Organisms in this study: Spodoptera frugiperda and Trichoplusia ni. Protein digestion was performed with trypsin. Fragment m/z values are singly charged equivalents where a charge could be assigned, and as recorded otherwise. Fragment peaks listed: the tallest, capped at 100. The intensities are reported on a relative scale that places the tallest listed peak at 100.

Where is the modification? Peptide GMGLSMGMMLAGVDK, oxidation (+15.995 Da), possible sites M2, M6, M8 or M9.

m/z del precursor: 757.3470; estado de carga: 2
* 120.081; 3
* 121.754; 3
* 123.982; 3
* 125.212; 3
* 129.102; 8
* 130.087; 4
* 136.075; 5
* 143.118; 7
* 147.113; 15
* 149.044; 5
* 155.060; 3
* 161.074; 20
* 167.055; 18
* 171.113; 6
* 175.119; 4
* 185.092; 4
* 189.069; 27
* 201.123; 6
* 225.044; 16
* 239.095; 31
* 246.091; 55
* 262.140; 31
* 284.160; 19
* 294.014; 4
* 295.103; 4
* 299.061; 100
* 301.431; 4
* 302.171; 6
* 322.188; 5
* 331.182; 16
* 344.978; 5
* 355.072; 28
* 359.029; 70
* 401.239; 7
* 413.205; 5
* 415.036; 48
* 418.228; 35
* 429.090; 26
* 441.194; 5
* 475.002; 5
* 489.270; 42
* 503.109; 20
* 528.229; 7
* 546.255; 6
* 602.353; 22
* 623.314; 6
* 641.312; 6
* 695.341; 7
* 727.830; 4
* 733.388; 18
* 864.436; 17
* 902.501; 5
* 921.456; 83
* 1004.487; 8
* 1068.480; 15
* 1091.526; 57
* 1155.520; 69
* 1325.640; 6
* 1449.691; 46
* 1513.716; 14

For y8 at 864.436 and y9 at 921.456, M6 gives a match and placement on M8 gives none. The evidence from y7 at 733.388, y8 at 864.436 and y9 at 921.456 fits M6 and not M9. b2 at 189.069, b3 at 246.091 and y11 at 1155.520 will fit M6 but will not fit M2. M6 carries the modification: GMGLSM(+15.99)GMMLAGVDK.

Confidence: 99%
Fragment annotation: 147.113: y1; 262.140: y2; 418.228: y4; 489.270: y5; 602.353: y6; 733.388: y7; 864.436: y8; 921.456: y9; 1068.480: y10; 1155.520: y11; 1325.640: y13; 189.069: b2; 246.091: b3; 129.102: y1-18; 130.087: y1-17; 1004.487: y10-64; 1091.526: y11-64; 161.074: a2; 143.118: internal GL-28; 171.113: internal GL; 201.123: internal LS